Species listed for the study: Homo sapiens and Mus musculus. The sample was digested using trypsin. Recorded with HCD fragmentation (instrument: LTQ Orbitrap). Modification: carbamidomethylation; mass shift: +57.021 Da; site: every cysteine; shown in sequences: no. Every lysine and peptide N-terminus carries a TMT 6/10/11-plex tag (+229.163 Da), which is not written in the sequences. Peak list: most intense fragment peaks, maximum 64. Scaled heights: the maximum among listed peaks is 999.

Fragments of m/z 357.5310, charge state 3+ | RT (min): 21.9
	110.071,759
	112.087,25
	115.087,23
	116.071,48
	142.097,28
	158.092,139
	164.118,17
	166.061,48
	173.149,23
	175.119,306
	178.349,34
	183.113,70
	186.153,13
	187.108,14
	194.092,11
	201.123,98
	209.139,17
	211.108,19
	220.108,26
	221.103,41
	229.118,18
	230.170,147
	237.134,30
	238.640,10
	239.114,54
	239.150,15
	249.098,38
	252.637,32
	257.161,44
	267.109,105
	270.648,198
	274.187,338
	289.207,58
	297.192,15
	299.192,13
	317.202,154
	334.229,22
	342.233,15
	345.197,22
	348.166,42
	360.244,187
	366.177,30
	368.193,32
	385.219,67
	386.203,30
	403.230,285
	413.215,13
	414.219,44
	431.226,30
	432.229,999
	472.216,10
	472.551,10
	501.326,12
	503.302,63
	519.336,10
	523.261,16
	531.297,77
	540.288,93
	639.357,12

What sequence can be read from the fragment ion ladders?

Precursor (3+) at m/z 357.5310: neutral mass 1069.571 Da.

y ions in order from the C-terminus, measured from water plus a proton (19.018):
y1 175.119: +156.101 = R
y2 274.187: +99.068 = V
y3 403.230: +129.043 = E
y4 540.288: +137.058 = H
y5 639.357: +99.069 = V
The last y ion falls 431.22 short of MH+, which corresponds to a gap that may be A + M, or D + S, after taking off the terminal +229.16 (this step gives no order)

Beginning at a proton (1.007), read the b ions from the N-terminus:
b1 317.202: +316.195 = S with the terminal +229.16
b2 432.229: +115.027 = D
b3 531.297: +99.068 = V

SDVHEVR is the matched peptide, and its calculated mass is 1069.572 Da.

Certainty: confident
Peak assignments:
mz,ion
110.071,immonium H
112.087,immonium R-NH3
158.092,y1-NH3
175.119,y1
201.123,int EV-CO
209.139,int VH-CO
211.108,int EV-H2O
229.118,int EV
230.170,tag ion
237.134,int VH
239.114,int HE-CO
249.098,int HE-H2O
257.161,y2-NH3
267.109,int HE
270.648,y4++
274.187,y2
289.207,a1
317.202,b1
348.166,int VHE-H2O
366.177,int VHE
385.219,y3-H2O
386.203,y3-NH3
403.230,y3
414.219,b2-H2O
432.229,b2
503.302,a3
523.261,y4-NH3
531.297,b3
540.288,y4
639.357,y5